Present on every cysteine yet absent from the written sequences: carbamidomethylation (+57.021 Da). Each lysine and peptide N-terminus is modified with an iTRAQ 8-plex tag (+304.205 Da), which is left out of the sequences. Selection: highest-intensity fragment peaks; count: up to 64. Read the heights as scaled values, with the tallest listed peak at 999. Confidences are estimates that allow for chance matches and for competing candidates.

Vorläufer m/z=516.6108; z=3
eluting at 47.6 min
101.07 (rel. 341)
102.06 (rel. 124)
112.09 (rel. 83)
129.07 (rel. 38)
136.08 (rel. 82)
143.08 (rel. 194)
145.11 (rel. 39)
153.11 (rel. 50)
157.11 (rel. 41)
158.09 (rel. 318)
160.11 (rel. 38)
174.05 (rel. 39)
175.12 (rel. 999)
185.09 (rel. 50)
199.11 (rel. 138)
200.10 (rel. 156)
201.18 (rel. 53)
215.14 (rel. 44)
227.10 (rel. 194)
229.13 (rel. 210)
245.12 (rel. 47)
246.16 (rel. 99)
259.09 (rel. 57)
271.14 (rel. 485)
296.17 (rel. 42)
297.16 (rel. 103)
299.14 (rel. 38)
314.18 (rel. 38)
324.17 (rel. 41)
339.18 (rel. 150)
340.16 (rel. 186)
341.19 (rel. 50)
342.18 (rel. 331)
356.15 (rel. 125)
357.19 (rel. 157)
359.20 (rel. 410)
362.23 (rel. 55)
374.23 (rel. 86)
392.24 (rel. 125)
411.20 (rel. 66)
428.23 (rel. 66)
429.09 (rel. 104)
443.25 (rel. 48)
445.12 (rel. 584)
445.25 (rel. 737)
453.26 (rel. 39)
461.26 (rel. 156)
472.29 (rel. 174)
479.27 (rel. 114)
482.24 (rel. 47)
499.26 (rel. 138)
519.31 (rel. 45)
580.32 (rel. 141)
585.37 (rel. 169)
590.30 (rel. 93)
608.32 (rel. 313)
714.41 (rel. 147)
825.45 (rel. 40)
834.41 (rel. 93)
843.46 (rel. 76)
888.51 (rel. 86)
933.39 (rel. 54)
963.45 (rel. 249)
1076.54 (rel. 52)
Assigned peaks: imm(E) (102.06), imm(R-NH3) (112.09), y1-H2O (157.11), y1-NH3 (158.09), y1 (175.12), internal PS (185.09), internal EP-CO (199.11), internal EP (227.10), y2-NH3 (245.12), internal EE (259.09), y3-H2O (341.19), y3-NH3 (342.18), internal EPE (356.15), y9 3+ (357.19), y3 (359.20), b1 (392.24), b2-H2O (461.26), y4 (472.29), b2 (479.27), a3 (580.32), y5 (585.37), b3-H2O (590.30), b3 (608.32), y6 (714.41), y7-H2O (825.45), b5 (834.41), y7 (843.46), b6 (963.45), b7 (1076.54)
Peptide candidates:
- SSEPEEIIPSR | 0.99
Modified residues: only the fixed ones
Cleavages seen: 9 of 10
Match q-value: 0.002
Source protein: Tyrosine--tRNA ligase, cytoplasmic (Yars1, Q4KM49)
Precursor neutral mass: 1546.811 Da

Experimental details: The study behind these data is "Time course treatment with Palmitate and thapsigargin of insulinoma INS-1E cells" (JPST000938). The sample was obtained from Rattus rattus. The enzyme used for digestion was trypsin. Precursors were fragmented using HCD; instrument: LTQ Orbitrap Velos.